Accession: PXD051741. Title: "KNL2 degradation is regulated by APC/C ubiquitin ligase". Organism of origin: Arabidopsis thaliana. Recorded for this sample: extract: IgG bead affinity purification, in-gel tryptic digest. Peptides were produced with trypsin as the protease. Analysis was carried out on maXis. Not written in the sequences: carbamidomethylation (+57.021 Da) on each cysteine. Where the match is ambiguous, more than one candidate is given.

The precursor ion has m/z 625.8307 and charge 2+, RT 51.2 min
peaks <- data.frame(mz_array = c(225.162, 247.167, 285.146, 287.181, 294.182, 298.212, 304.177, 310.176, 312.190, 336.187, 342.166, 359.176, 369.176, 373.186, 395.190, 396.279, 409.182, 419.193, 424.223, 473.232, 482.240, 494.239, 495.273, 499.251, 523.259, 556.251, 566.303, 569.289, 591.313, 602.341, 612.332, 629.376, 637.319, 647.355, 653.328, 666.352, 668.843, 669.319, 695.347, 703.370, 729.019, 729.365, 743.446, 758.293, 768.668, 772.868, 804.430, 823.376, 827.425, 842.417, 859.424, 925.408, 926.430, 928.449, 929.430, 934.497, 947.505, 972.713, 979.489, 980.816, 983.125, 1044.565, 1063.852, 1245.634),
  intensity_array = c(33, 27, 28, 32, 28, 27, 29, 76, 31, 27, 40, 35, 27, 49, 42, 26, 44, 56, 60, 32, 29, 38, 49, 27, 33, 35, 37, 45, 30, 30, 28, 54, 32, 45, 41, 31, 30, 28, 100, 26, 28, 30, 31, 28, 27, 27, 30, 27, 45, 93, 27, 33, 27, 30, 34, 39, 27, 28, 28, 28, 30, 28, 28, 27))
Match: none found
Observed mass: 1249.647 Da